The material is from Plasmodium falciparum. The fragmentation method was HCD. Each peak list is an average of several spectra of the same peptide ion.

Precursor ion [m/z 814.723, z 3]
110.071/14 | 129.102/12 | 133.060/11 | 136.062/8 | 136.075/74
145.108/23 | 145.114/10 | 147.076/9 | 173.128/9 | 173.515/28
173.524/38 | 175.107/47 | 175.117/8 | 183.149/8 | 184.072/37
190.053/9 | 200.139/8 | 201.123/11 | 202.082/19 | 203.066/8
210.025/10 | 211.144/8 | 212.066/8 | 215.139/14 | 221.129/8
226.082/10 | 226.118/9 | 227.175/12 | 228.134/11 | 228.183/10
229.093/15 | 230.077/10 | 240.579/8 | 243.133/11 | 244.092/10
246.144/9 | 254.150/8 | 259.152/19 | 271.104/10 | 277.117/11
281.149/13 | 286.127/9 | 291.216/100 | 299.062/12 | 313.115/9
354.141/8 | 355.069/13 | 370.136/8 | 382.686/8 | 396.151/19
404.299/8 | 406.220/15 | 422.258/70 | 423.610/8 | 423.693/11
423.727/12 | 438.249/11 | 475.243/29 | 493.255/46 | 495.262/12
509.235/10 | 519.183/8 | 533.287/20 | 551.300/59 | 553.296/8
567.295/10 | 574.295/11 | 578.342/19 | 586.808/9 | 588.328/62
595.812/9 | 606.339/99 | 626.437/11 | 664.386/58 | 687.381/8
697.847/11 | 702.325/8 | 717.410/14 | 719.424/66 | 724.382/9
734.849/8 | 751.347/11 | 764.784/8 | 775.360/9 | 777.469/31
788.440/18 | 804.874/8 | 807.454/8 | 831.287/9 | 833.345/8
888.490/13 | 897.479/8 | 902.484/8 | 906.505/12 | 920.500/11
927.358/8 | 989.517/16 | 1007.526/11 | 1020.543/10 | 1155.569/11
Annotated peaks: 291.216 y1 +K(+144.10), 422.258 y2 +M, 551.300 y3 +E, 664.386 y4 +L, 777.469 y5 +L, 906.505 y6 +E, 259.152 b1 +(+144.10)-N, 406.220 b2 +F, 493.255 b3 +S, 606.339 b4 +L, 719.424 b5 +I, 920.500 b7 +SN, 533.287 y3-H2O, 595.812 y9-H2O++, 475.243 b3-H2O, 588.328 b4-H2O, 788.440 b6-H2O, 902.484 b7-H2O, 989.517 b8-H3PO4, 578.342 a4, 173.128 internal SL-CO, 184.072 internal SN-H2O, 201.123 internal SL, 202.082 internal SN, 215.139 internal EL-CO, 226.082 internal NE-H2O, 227.175 internal LI, 243.133 internal EL, 244.092 internal NE, 145.108 tag ion
Proposed sequence: (+144.10)-NFSLISNS(+79.97)M(+15.99)TSNELLEMK(+144.10) - 35%; else (+144.10)-NFSLISNSM(+15.99)TS(+79.97)NELLEMK(+144.10) - 25%; else (+144.10)-NFSLIS(+79.97)NSM(+15.99)TSNELLEMK(+144.10) - 25%; else (+144.10)-NFSLISNSM(+15.99)T(+79.97)SNELLEMK(+144.10) - 15%
From protein: Multidrug resistance protein 1 (PF3D7_0523000, Q7K6A5)
Protein positions: 504-521
Organism: Plasmodium falciparum